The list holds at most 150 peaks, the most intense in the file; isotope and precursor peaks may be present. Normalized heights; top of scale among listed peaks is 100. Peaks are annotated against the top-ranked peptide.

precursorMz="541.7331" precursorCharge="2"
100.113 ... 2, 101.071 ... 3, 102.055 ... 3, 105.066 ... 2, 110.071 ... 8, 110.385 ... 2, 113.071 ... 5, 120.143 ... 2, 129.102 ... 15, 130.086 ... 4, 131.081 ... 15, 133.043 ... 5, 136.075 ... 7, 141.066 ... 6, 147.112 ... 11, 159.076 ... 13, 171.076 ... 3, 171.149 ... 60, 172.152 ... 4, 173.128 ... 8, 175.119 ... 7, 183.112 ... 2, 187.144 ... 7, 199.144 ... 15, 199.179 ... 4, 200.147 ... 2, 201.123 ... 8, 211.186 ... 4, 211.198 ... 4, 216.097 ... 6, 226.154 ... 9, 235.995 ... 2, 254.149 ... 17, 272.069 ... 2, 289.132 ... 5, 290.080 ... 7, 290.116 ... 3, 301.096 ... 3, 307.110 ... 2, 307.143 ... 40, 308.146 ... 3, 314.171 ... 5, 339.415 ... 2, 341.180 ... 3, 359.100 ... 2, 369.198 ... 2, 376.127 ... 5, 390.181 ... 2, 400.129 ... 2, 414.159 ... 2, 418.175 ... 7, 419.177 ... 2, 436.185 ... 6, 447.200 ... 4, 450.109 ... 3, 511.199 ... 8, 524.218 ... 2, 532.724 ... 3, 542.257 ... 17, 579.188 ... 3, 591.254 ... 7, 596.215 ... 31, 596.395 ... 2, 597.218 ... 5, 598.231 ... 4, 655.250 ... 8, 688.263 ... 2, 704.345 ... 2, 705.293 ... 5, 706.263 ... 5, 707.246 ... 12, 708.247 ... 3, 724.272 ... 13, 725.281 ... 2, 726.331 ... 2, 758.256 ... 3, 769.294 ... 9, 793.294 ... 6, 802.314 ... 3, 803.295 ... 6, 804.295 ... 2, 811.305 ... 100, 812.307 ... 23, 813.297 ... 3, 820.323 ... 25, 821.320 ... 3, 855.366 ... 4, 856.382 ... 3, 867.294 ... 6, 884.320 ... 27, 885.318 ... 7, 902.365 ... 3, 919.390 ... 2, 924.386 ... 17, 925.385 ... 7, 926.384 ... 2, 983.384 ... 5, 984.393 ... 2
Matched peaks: 101.071: imm. Q, 102.055: imm. E, 129.102: y1-18, 130.086: y1-17, 131.081: a2, 133.043: imm. C(cam), 141.066: b2-18, 147.112: y1, 159.076: b2, 173.128: int(IS-28), 183.112: int(IS-18), 201.123: int(IS), 216.097: int(SQ), 254.149: b3-18, 272.069: int(C[Carbamidomethyl]E-18), 289.132: y2-18, 290.080: int(C[Carbamidomethyl]E), 290.116: y2-17, 307.143: y2, 308.146: y2+i, 341.180: b4-18, 376.127: int(SQC[Carbamidomethyl]), 418.175: y3-18, 419.177: y3-18+i, 436.185: y3, 450.109: int(C[Carbamidomethyl]EC[Carbamidomethyl]), 532.724: precursor-18^2, 579.188: y4-17, 596.215: y4, 597.218: y4+i, 706.263: y5-18, 707.246: y5-17, 708.247: y5-17+i, 724.272: y5, 725.281: y5+i, 793.294: y6-18, 811.305: y6, 812.307: y6+i, 924.386: y7, 925.385: y7+i, 926.384: y7+2i
Peptide call: GTISQC[Carbamidomethyl]EC[Carbamidomethyl]K
Confidence in the match: 0.99
Other candidates: none close
Modifications: carbamidomethylation on C6 and carbamidomethylation on C8
Chemical formula: C41H71N13O17S2
Theoretical neutral mass: 1081.4532 Da
Share of listed intensity explained: 56%
Backbone bonds with an ion: 7 of 8
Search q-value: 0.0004
Protein match: Uncharacterized protein LOC116306668 (LOC116306668, A0A6P8IYL8)
Measured neutral mass: 1081.452 Da

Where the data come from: Source species: Actinia fragacea. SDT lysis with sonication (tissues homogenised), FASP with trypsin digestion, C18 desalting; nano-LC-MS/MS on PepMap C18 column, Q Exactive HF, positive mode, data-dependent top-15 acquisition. Sample details: extract: SDT buffer protein extract, trypsin digest. Proteins were digested with trypsin. MS used: Q Exactive HF.